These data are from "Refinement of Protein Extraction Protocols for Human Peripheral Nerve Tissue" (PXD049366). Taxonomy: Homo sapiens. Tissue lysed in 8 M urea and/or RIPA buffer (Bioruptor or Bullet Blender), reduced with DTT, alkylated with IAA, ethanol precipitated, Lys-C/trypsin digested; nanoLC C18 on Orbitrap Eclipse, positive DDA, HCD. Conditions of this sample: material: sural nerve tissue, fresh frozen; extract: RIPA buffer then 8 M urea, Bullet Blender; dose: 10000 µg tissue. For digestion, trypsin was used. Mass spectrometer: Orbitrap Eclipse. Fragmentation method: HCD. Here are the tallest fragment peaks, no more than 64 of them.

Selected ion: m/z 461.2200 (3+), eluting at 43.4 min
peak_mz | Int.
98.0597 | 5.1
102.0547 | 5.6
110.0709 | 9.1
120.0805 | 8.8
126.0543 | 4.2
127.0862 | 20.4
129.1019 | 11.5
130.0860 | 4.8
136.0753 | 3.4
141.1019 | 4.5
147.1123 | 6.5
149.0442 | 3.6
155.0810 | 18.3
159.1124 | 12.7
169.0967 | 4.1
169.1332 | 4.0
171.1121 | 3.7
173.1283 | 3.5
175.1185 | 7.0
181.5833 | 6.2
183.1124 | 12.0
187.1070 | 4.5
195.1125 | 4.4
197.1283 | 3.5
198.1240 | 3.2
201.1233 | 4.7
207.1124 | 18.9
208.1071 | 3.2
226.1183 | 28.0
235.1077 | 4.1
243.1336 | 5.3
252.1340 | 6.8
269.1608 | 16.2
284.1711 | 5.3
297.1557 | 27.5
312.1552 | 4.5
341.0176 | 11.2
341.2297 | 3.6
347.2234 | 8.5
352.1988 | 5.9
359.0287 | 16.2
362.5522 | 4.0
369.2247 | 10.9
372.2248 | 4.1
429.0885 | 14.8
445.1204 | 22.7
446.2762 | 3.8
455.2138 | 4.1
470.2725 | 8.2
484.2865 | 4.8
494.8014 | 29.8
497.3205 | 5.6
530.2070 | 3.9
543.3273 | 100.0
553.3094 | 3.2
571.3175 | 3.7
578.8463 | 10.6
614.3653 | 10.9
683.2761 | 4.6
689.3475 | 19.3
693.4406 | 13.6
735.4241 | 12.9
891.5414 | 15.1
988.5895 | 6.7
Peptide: RALETQM(+15.99)EEMK
Probability correct: 60%
Lower-ranked matches: RALETQMEEM(+15.99)K (prob. 30%)
The site of the modification is ambiguous.
From protein: Myosin-11 (MYH11, P35749); Protein positions: 1535-1545; Measured neutral mass: 1380.638 Da
Fragment ions (first sequence):
102.0547  imm. E
129.1019  y1-H2O
130.0860  y1-NH3
147.1123  y1
341.2297  b3
455.2138  parent-H2O^3
470.2725  b4
543.3273  a5
553.3094  b5-H2O
571.3175  b5
683.2761  y5
Likely also present: GPAAPPPTPVKPPR, 3+, precursor 461.27. Ions: b2 155.0810, y1 175.1185, b3 226.1183, b4 297.1557, y3 369.2247, y4 497.3205, y6 693.4406, y8 891.5414, y9 988.5895